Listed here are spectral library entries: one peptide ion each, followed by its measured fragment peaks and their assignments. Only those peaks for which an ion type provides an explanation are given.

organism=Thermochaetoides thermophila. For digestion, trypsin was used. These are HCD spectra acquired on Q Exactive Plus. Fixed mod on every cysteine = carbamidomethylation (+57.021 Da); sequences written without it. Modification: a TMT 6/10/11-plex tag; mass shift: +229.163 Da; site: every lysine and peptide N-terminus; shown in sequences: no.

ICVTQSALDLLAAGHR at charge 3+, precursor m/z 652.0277
110.071, 380 immonium H
175.118, 480 y1
229.117, 156 int. LD
230.169, 665 intact tag
315.258, 137 a1
343.253, 366 b1
369.199, 221 y3
440.235, 325 y4
503.284, 333 b2
511.272, 980 y5
574.358, 140 a3
602.352, 570 b3
624.355, 729 y6
685.389, 331 b4-H2O
703.400, 620 b4
737.440, 529 y7
831.457, 460 b5
852.467, 999 y8
900.475, 323 b6-H2O
918.490, 360 b6
965.550, 475 y9
989.528, 438 b7
1036.586, 204 y10
1123.617, 211 y11
1217.637, 413 b9
Chance of being right: 99%

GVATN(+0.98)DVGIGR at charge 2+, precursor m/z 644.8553
112.087, 35 immonium R-NH3
158.092, 49 y1-NH3
175.119, 147 y1
215.113, 95 y2-NH3
230.170, 223 intact tag
232.139, 43 y2
259.196, 24 a1
287.191, 109 b1
328.197, 33 y3-NH3
358.264, 99 a2
385.220, 34 y4-NH3
386.258, 174 b2
402.244, 52 y4
429.301, 22 a3
457.296, 140 b3
484.286, 26 y5-NH3
501.313, 999 y5
558.343, 125 b4
599.314, 32 y6-NH3
616.340, 705 y6
635.850, 84 p-H2O++
673.370, 509 b5
713.356, 39 y7-H2O
714.342, 35 y7-NH3
731.367, 155 y7
770.393, 56 b6-H2O
788.398, 889 b6
832.415, 74 y8
859.475, 29 a7
887.468, 100 b7
903.451, 135 y9
944.487, 308 b8
1002.520, 54 y10
1029.580, 34 a9
1057.573, 78 b9
Chance of being right: 99%

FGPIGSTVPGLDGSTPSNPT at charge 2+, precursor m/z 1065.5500
120.080, 43 immonium F
155.081, 39 int. GP
167.081, 54 int. PS-H2O
185.091, 57 int. PS
199.107, 58 y2-H2O
217.118, 449 y2
230.170, 256 intact tag
268.165, 33 int. GPI
281.124, 155 int. PSN-H2O
299.134, 249 int. PSN
313.150, 44 y3-H2O
331.160, 60 y3
377.239, 35 b1
383.193, 90 int. PGLD
434.259, 55 b2
440.213, 35 int. PGLDG
498.221, 33 y5-NH3
515.245, 239 y5
616.400, 48 a4
644.395, 110 b4
701.419, 34 b5
788.451, 99 b6
861.502, 66 a7
871.484, 133 b7-H2O
889.495, 401 b7
960.571, 234 a8
970.551, 148 b8-H2O
988.565, 999 b8
1142.527, 52 y12
1142.640, 54 b10
1255.719, 62 b11
1370.753, 106 b12
1427.772, 46 b13
1514.802, 51 b14
1597.833, 39 b15-H2O
1615.848, 71 b15
Chance of being right: 99%